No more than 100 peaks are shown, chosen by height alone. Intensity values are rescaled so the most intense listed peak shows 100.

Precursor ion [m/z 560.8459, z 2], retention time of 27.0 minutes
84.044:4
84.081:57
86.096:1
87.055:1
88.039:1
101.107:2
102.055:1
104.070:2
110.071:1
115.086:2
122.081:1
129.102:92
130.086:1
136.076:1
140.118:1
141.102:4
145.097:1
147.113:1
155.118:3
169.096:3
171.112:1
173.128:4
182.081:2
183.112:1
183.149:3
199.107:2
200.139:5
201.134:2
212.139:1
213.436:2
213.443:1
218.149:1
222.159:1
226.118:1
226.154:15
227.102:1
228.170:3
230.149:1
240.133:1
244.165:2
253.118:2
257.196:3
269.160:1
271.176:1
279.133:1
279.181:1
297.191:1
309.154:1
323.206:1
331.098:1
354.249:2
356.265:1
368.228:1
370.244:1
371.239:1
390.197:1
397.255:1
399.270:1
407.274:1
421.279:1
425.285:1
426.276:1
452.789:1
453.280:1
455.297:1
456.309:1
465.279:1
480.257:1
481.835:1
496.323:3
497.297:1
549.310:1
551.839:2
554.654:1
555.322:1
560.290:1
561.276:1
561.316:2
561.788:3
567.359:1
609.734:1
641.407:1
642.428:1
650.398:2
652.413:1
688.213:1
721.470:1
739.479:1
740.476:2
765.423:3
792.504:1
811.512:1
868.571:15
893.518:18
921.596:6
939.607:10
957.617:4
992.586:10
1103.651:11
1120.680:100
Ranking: {"KVKDRLKAY": "99%"}
Mods: none; Formula: C51H89N15O13; Matched intensity: 52%; Bond coverage: 7 of 8; Precursor neutral mass: 1119.677 Da; Stretches of unproven order: R5-L6
Matched peaks: Imm-K-NH3 = 84.081; Imm-L/I = 86.096; Imm-D = 88.039; a(1)+ = 101.107; Imm-Y = 136.076; y(1)+ = 182.081; b(2)+ = 228.170; y(2)+ = 253.118; b(3)+ = 356.265; b(7)-NH3++ = 426.276; b(4)-H2O+ = 453.280; p-H2O++ = 551.839; y(5)+ = 650.398; b(6)+ = 740.476; y(6)+ = 765.423; b(7)+ = 868.571; y(7)+ = 893.518; b(8)-H2O+ = 921.596; b(8)+ = 939.607; y(8)+ = 992.586; p+ = 1120.680

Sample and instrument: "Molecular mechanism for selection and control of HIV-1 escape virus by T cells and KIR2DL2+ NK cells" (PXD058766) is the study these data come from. Species listed for the study: Homo sapiens and Human immunodeficiency virus 1. The peptides under study were measured in the absence of a protease digestion step. Spectra were acquired on Q Exactive HF.